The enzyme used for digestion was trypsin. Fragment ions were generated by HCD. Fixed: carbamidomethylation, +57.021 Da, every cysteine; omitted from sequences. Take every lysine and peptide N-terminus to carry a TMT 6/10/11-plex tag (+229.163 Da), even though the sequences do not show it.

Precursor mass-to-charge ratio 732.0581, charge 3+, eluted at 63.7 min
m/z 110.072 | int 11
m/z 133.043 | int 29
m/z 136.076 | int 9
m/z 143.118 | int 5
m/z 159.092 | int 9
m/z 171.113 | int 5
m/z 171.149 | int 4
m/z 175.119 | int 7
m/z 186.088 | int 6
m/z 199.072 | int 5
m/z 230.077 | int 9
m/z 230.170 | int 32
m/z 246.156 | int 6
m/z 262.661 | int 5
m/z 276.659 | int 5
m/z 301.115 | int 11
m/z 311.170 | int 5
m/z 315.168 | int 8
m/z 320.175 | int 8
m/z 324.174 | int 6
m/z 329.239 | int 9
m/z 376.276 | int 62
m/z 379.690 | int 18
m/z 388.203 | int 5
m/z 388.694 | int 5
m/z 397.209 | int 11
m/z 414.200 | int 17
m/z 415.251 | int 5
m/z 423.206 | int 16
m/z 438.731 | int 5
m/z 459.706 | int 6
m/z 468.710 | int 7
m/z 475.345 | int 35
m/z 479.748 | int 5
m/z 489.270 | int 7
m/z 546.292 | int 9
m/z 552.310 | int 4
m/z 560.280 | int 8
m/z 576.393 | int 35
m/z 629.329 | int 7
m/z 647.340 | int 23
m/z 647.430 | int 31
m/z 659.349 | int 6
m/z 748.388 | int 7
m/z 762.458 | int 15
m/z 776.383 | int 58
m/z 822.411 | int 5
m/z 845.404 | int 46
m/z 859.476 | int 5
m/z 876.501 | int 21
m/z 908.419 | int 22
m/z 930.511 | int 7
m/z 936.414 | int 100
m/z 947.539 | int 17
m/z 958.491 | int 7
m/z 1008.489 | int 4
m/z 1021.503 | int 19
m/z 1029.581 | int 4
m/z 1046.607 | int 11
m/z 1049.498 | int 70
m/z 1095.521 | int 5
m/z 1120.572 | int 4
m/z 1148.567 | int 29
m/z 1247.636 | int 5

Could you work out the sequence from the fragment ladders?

The neutral mass calculated from the precursor m/z 732.0581 and charge 3+ is 2193.152 Da.

Stepping through the y ions from the C-terminus, beginning from water plus a proton (19.018):
y1 376.276: +357.258 = K(+229.16)
y2 475.345: +99.069 = V
y3 576.393: +101.048 = T
y4 647.430: +71.037 = A
y5 762.458: +115.028 = D
y6 876.501: +114.043 = N
y7 947.539: +71.038 = A
y8 1046.607: +99.068 = V
From the end of the y ladder to the whole peptide (MH+): 1147.55 = an unassigned stretch

b ladder from the N-terminus, baseline proton = 1.007:
b1 329.239: +328.232 = V with the terminal +229.16
b2 489.270: +160.031 = C(+57.02)
b3 546.292: +57.022 = G
b4 647.340: +101.048 = T
b5 776.383: +129.043 = E
b6 936.414: +160.031 = C(+57.02)
b7 1049.498: +113.084 = L/I
b8 1148.567: +99.069 = V
b9 1247.636: +99.069 = V

Matched peptide: VCGTECLVVANDATVK. Calculated mass: 2193.154 Da. Note that the steps do not separate L from I.

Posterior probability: 99%
Peak labels:
ion	m/z
immonium C(cam)	133.043
int VA-CO	143.118
int VA	171.113
int AN	186.088
int ND	230.077
cleaved tag	230.170
int AND	301.115
b1	329.239
y1	376.276
y2	475.345
b2	489.270
b3	546.292
y3	576.393
b4-H2O	629.329
b4	647.340
y4	647.430
a5	748.388
y5	762.458
b5	776.383
y6-NH3	859.476
y6	876.501
a6	908.419
y7-NH3	930.511
b6	936.414
y7	947.539
a7	1021.503
y8-NH3	1029.581
y8	1046.607
b7	1049.498
a8	1120.572
b8	1148.567
b9	1247.636